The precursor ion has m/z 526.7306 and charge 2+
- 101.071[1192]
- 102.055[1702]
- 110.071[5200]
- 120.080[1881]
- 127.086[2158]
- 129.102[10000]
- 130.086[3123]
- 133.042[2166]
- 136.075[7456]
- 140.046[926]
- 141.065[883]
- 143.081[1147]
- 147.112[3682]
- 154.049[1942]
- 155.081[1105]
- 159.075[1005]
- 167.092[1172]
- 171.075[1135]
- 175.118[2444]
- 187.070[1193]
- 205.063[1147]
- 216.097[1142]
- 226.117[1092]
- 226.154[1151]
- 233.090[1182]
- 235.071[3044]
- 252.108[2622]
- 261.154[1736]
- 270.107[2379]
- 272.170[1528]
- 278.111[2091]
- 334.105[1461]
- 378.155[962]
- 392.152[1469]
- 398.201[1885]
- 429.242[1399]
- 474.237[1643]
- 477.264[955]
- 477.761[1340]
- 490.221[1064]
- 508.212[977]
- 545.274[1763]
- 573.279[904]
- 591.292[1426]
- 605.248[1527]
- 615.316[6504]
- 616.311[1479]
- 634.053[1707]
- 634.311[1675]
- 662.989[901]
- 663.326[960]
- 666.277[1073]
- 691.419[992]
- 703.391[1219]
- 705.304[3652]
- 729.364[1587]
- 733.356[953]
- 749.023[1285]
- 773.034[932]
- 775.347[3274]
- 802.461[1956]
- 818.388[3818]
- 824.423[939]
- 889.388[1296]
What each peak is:
y1 +R	175.118
y5	615.316
y6 +C(cam)	775.347
y7 +N	889.388
b2 +YN	278.111
imm Q	101.071
imm C(cam)	133.042
imm Y	136.075
Likeliest peptide: YNC(cam)PQNTR, 0.80 / SM(ox)IC(cam)AGGQGR, 0.10

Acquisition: This sample is of Actinia fragacea origin. Sample details: extract: SDT buffer protein extract, trypsin digest. The sample was digested using trypsin. Spectra from Q Exactive HF, fragmentation method HCD.